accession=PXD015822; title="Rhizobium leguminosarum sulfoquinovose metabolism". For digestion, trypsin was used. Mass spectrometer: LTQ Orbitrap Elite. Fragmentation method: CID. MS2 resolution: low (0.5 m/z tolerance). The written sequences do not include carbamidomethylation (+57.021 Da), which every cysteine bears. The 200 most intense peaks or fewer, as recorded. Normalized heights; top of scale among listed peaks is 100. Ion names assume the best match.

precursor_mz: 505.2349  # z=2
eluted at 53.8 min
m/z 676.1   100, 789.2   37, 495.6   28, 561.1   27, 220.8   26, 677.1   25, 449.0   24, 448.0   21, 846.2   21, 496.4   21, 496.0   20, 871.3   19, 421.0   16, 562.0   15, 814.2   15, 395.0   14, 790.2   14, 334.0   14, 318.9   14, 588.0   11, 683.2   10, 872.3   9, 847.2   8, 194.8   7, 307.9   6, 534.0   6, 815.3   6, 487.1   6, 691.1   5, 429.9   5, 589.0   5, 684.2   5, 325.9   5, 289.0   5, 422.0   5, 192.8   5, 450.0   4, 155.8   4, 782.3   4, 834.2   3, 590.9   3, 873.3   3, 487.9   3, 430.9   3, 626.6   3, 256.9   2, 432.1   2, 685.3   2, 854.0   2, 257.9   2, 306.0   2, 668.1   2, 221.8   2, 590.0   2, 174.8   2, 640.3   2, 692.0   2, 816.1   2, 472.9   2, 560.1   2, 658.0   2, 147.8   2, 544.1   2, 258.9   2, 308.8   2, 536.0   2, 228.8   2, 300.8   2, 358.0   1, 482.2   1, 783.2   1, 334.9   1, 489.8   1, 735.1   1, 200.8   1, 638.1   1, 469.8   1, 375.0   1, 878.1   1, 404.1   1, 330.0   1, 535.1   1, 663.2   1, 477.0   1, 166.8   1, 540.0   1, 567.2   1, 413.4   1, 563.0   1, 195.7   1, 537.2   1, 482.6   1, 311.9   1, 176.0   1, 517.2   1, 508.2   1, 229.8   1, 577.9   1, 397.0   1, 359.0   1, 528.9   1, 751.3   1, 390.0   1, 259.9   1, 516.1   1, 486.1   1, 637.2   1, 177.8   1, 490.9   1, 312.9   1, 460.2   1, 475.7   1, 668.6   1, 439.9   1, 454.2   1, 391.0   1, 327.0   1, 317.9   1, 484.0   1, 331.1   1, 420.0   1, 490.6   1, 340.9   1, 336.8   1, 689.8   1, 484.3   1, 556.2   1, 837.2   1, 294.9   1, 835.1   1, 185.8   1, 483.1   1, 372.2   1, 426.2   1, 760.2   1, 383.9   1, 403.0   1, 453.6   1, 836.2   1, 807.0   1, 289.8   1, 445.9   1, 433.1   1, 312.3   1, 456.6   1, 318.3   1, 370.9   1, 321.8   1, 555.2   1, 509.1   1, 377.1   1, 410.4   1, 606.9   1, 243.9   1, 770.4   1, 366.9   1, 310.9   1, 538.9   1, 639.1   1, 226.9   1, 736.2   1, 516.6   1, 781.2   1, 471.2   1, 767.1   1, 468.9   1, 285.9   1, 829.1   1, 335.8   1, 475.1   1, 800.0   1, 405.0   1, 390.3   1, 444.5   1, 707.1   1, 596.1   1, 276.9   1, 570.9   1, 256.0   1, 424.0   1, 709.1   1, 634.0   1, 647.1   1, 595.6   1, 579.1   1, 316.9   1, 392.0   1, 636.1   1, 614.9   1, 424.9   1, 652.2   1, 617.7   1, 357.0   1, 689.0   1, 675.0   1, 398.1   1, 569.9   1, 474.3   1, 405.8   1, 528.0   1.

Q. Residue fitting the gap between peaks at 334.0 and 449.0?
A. Peak-to-peak difference 115.0; matches aspartate (D), residue mass 115.0.

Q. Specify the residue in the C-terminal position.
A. Histidine, i.e. H.

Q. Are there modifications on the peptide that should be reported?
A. No reportable modification.

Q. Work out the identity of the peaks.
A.
y(1)	155.8
a(2)	192.8
b(2)	220.8
a(3)	306.0
y(2)	318.9
b(3)	334.0
y(6) 2+	395.0
a(4)	421.0
y(3)	448.0
b(4)	449.0
b(4) M+1	450.0
prec-H2O 2+	496.0
y(4)	561.1
y(5)	676.1
y(5) M+1	677.1
b(6)	691.1
b(6) M+1	692.0
y(6)	789.2
y(6) M+1	790.2
y(7)	846.2
y(7) M+1	847.2

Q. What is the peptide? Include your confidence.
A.
* YGIDIEYH	0.99

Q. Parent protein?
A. Glutamine synthetase (A4A59_00010, A0A154IS95, Rhizobium leguminosarum), residues 208 to 215 (not unique: other genes encoding it, 28).

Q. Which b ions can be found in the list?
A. b2, b3, b4 and b6.